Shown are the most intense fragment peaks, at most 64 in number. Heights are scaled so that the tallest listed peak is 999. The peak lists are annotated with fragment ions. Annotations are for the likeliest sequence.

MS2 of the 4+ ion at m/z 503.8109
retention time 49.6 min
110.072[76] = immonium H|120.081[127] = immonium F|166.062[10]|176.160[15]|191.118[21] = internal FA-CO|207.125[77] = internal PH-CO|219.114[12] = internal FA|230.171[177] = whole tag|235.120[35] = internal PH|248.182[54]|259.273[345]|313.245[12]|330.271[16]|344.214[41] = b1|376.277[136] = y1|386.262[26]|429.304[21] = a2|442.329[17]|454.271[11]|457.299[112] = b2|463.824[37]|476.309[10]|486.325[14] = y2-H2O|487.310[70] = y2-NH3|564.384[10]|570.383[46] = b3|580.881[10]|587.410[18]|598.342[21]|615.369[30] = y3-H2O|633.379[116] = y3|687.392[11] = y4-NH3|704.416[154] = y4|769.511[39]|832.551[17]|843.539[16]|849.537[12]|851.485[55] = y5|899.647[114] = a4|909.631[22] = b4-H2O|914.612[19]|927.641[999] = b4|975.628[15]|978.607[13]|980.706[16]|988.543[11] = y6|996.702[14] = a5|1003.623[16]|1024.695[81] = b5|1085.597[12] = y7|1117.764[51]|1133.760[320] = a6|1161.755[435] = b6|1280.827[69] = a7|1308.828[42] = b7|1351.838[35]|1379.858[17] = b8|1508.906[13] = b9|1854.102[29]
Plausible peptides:
1. (+229.16)-NILK(+229.16)PHFAEQK(+229.16): near certain, 99%
Mods: a TMT 6/10/11-plex tag on the N-terminus, a TMT 6/10/11-plex tag on K4 and a TMT 6/10/11-plex tag on K11; Molecular formula: C85[13C]12H157N20[15N]3O22; Monoisotopic mass: 2011.2187 Da; Matched intensity: 80%; Bonds covered: 10 of 10; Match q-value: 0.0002; Source protein: L-lactate dehydrogenase (ldh, P13714); Residues: 308-318; Protein's organism: Bacillus subtilis; Measured neutral mass: 2011.214 Da; Residues the ladder does not order: none

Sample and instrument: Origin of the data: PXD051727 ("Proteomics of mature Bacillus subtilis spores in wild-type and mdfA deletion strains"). Sample organism: Bacillus subtilis PY79. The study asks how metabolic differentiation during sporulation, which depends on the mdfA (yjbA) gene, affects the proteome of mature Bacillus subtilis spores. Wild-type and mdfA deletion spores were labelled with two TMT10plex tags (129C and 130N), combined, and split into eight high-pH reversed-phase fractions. Sample details: strain: PY79; material: mature spores; extract: high pH reversed-phase peptide fraction; fraction: 7. Peptides were generated by digestion with trypsin. The spectra were recorded on Orbitrap Fusion.